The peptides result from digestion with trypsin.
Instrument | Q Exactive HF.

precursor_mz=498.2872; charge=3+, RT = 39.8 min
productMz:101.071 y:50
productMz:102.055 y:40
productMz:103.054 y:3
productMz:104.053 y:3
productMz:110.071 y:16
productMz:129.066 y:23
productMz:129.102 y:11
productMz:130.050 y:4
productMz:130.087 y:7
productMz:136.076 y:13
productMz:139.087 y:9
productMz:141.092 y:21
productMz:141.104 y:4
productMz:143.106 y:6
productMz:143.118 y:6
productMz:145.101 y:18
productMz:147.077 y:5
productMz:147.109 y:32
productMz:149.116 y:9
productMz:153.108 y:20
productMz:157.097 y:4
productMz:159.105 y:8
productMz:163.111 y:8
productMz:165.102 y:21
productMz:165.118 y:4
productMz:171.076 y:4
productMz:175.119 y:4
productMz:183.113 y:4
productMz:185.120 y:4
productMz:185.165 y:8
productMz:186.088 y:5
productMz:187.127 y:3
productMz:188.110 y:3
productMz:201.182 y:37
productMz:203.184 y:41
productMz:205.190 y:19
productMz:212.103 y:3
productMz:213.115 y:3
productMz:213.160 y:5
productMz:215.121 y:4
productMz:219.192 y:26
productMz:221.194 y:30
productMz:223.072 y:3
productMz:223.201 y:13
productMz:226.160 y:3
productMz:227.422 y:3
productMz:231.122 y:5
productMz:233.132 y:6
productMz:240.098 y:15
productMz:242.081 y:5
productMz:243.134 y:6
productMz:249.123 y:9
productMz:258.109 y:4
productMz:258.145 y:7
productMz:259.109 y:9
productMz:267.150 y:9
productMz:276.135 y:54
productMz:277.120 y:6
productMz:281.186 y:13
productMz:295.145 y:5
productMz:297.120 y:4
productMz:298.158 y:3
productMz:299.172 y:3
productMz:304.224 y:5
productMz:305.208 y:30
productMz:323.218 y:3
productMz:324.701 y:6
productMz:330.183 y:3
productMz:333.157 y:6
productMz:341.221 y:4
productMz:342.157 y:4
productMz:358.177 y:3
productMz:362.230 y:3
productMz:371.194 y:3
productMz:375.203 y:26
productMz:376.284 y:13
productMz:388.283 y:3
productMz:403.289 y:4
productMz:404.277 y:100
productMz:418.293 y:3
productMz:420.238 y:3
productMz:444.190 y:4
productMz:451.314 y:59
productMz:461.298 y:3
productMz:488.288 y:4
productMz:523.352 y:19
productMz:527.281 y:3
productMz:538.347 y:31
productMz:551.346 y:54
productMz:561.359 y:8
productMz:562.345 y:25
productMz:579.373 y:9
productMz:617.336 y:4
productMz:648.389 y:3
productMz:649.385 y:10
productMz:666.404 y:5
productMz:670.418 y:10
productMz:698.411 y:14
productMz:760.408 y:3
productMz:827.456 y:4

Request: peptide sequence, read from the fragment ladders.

The precursor at m/z 498.2872, charge 3+, has a neutral mass of 1491.840 Da.

The y series goes from the C-terminus, and its starting value is water plus a proton (19.018):
y1 451.314: +432.296 = K(+304.21)
y2 538.347: +87.033 = S
y3 666.404: +128.057 = Q
From the last y ion to the intact peptide (MH+): 826.44 = a gap (residues unknown)

b series (read from the N-terminus; start 1.007, a proton):
b1 404.277: +403.270 = V with the terminal +304.21
b2 551.346: +147.069 = F
b3 698.411: +147.065 = F
b4 827.456: +129.045 = E
What is left from the last b ion to MH+ less water: 647.38 = a gap (residues unknown)

Calculated mass 1491.855 Da; matched peptide [+304.2054]-VFFEQSK[+304.2054].

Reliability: 95%
Fragment assignments:
- imm. Q, 101.07
- imm. E, 102.06
- y1++, 226.16
- tag ion, 305.21
- y3-H2O++, 324.70
- a1, 376.28
- b1, 404.28
- y1, 451.31
- a2, 523.35
- y2, 538.35
- b2, 551.35
- y3-H2O, 648.39
- y3-NH3, 649.39
- y3, 666.40
- a3, 670.42
- b3, 698.41
- b4, 827.46